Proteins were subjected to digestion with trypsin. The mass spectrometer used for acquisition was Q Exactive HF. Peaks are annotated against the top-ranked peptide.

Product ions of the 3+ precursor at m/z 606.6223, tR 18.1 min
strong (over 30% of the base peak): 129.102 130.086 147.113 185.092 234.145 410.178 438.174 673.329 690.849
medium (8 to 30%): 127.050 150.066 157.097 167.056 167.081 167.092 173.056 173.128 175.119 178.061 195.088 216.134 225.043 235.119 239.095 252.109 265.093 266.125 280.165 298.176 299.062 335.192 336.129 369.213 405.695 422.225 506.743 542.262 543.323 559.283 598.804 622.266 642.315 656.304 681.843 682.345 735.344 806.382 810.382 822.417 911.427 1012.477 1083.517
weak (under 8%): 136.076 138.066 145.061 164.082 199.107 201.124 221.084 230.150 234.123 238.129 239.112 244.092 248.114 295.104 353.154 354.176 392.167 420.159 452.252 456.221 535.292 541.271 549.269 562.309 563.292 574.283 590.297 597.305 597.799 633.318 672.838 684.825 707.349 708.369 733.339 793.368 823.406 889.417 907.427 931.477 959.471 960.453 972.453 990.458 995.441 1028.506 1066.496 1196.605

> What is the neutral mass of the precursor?
Result 1816.845 Da; calc: (m/z − 1.00728) × 3.

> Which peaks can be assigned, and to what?
y1 +K at 147.113, y2 +S at 234.145, y3 +T at 335.192, y4 +S at 422.225, y5 +H at 559.283, y6 +N at 673.329, y7 +H at 810.382, y7++ at 405.695, y8 +T at 911.427, y8++ at 456.221, y9 +T at 1012.477, y9++ at 506.743, y10 +A at 1083.517, y10++ at 542.262, y11 +I at 1196.605, y11++ at 598.804, y12++ +S at 642.315, y13++ +P at 690.849, y16++ +AGH at 823.406, y16+++ at 549.269, b2 +GD at 173.056, b3 +A at 244.092, b5 +GH at 438.174, b7 +PS at 622.266, b8 +I at 735.344, b9 +A at 806.382, b10 +T at 907.427, y1-H2O at 129.102, y1-NH3 at 130.086, y2-H2O at 216.134, y5-H2O at 541.271, y6-NH3 at 656.304, y7-NH3 at 793.368, y9-NH3 at 995.441, y10-NH3 at 1066.496, y11-NH3++ at 590.297, y12-H2O++ at 633.318, y13-H2O++ at 681.843, b5-H2O at 420.159, b10-H2O at 889.417, b11-H2O at 990.458, b15-H2O++ at 733.339, a2 at 145.061, a5 at 410.178, a8 at 707.349, internal PS-CO at 157.097, internal PS-H2O at 167.081, internal GH-CO at 167.092, internal SI-CO at 173.128, internal PS at 185.092, internal GH at 195.088, internal SI at 201.124, internal HP at 235.119, internal TH at 239.112, internal HN at 252.109, internal AGH at 266.125, internal PSI-H2O at 280.165, internal PSI at 298.176, internal THN at 353.154, internal PSIA at 369.213, y13-H2O++ iso1 at 682.345

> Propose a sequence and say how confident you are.
GDAGHPSIATTHNHSTSK, near certain, 99%